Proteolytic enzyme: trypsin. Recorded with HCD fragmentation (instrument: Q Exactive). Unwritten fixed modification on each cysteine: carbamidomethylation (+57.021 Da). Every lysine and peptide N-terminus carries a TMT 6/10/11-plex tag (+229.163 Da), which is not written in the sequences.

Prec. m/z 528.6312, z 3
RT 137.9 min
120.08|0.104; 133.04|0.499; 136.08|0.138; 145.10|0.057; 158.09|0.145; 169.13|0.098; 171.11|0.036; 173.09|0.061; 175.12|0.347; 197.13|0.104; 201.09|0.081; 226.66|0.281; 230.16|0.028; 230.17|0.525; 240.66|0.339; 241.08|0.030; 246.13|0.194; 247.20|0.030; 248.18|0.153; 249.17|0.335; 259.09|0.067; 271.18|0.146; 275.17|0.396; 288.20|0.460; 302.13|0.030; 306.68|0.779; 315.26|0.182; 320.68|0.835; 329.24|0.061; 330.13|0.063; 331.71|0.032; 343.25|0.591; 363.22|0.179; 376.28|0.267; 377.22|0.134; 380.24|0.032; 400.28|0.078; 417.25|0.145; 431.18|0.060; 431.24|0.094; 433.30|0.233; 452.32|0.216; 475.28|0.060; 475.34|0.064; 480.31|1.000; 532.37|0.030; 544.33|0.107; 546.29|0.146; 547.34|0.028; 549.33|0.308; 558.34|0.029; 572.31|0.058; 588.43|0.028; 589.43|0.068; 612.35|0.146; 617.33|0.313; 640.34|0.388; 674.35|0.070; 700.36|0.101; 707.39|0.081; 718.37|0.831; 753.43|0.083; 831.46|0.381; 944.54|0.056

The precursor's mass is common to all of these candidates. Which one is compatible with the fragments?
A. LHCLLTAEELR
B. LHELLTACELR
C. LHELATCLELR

A, peptide LHCLLTAEELR.

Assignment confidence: 99%
Annotation: 175.12: y(1) +R; 288.20: y(2) +L; 417.25: y(3) +E; 546.29: y(4) +E; 617.33: y(5) +A; 718.37: y(6) +T; 831.46: y(7) +L; 944.54: y(8) +L; 343.25: b(1) +L; 480.31: b(2) +H; 240.66: b(2)++; 640.34: b(3) +C; 320.68: b(3)++; 753.43: b(4) +L; 377.22: b(4)++; 158.09: y(1)-NH3; 271.18: y(2)-NH3; 700.36: y(6)-H2O; 475.28: b(6)-H2O++; 315.26: a(1); 452.32: a(2); 612.35: a(3); 145.10: int TA-CO; 173.09: int TA; 201.09: int AE; 241.08: int EE-H2O; 259.09: int EE; 302.13: int TAE; 330.13: int AEE; 431.18: int TAEE; 133.04: C(cam) immonium; 230.17: cleaved tag